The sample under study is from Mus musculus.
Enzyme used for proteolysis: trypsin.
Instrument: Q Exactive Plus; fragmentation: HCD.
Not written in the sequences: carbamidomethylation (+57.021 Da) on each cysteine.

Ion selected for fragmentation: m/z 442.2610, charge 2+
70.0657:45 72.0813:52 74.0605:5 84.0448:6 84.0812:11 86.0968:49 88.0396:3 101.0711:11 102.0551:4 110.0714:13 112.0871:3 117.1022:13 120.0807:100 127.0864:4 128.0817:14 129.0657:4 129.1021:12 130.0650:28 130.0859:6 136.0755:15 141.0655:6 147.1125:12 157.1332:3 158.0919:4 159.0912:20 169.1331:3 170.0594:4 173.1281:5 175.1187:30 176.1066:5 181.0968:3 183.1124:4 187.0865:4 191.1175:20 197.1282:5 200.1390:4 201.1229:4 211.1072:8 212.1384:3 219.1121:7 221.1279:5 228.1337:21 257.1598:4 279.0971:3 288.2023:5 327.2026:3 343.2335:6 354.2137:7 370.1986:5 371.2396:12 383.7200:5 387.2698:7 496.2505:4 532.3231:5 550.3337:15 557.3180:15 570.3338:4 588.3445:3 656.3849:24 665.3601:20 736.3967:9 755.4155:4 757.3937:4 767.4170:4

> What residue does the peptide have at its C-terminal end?
It is arginine (R).

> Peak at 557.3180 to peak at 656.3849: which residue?
Peak-to-peak difference 99.0669; matches valine (V), residue mass 99.0684.

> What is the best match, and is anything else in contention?
VQVWPVR (prob. 0.90)

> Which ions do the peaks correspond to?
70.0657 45 imm P
72.0813 52 imm V
74.0605 5 unknown
84.0448 6 imm Q-NH3
84.0812 11 unknown
86.0968 49 unknown
88.0396 3 unknown
101.0711 11 imm Q
102.0551 4 unknown
110.0714 13 unknown
112.0871 3 imm R-NH3
117.1022 13 unknown
120.0807 100 unknown
127.0864 4 unknown
128.0817 14 unknown
129.0657 4 unknown
129.1021 12 unknown
130.0650 28 unknown
130.0859 6 unknown
136.0755 15 unknown
141.0655 6 unknown
147.1125 12 unknown
157.1332 3 unknown
158.0919 4 y1-NH3
159.0912 20 imm W
169.1331 3 unknown
170.0594 4 unknown
173.1281 5 unknown
175.1187 30 y1
176.1066 5 unknown
181.0968 3 unknown
183.1124 4 unknown
187.0865 4 unknown
191.1175 20 unknown
197.1282 5 unknown
200.1390 4 a2
201.1229 4 unknown
211.1072 8 b2-NH3
212.1384 3 unknown
219.1121 7 unknown
221.1279 5 unknown
228.1337 21 b2
257.1598 4 y2-NH3
279.0971 3 unknown
288.2023 5 unknown
327.2026 3 b3
343.2335 6 unknown
354.2137 7 y3-NH3
370.1986 5 unknown
371.2396 12 y3
383.7200 5 unknown
387.2698 7 unknown
496.2505 4 b4-NH3
532.3231 5 unknown
550.3337 15 unknown
557.3180 15 y4
570.3338 4 unknown
588.3445 3 unknown
656.3849 24 y5
665.3601 20 unknown
736.3967 9 unknown
755.4155 4 unknown
757.3937 4 unknown
767.4170 4 y6-NH3